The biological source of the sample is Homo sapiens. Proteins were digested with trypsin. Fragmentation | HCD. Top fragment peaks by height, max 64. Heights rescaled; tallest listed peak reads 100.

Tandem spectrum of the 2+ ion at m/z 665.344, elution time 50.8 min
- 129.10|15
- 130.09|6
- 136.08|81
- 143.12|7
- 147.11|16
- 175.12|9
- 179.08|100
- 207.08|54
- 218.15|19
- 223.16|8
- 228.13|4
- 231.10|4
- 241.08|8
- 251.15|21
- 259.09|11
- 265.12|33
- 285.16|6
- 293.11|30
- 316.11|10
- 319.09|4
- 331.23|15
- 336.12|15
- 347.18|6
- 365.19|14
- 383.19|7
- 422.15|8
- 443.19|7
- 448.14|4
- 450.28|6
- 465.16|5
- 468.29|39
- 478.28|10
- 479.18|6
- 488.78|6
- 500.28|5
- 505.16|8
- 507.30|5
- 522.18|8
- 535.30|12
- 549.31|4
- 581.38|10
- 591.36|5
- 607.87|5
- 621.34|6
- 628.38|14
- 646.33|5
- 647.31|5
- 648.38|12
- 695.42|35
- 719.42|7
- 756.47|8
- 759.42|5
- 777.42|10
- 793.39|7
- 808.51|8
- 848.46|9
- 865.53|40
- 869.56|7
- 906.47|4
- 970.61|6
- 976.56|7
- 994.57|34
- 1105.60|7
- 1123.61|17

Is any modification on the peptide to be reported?
Yes, the peptide bears carbamylation on the N-terminus.

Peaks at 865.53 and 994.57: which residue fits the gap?
The gap comes to 129.04. The residue that fits is glutamate (E), residue mass 129.04.

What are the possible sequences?
#1 [Carbamyl]-YEEGINIHLAK (confidence 99%)

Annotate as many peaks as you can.
| m/z | ion |
|---|---|
| 129.10 | y1-H2O+ |
| 130.09 | y1-NH3+ |
| 136.08 | immonium Y |
| 147.11 | y1+ |
| 179.08 | a1+ |
| 207.08 | b1+ |
| 218.15 | y2+ |
| 223.16 | int. IH-CO |
| 228.13 | int. IN |
| 231.10 | int. EE-CO |
| 241.08 | int. EE-H2O |
| 251.15 | int. IH |
| 259.09 | int. EE |
| 285.16 | int. GIN |
| 316.11 | int. EEG |
| 331.23 | y3+ |
| 336.12 | b2+ |
| 365.19 | int. NIH |
| 450.28 | y4-H2O+ |
| 465.16 | b3+ |
| 468.29 | y4+ |
| 478.28 | int. INIH |
| 488.78 | y9-H2O++ |
| 522.18 | b4+ |
| 581.38 | y5+ |
| 695.42 | y6+ |
| 808.51 | y7+ |
| 865.53 | y8+ |
| 976.56 | y9-H2O+ |
| 994.57 | y9+ |
| 1105.60 | y10-H2O+ |
| 1123.61 | y10+ |

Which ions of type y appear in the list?
y1, y2, y3, y4, y5, y6, y7, y8, y9 and y10.

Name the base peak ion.
The peak at m/z 179.08 comes from a1+, that is, the first residue (Y), charge 1+, minus CO.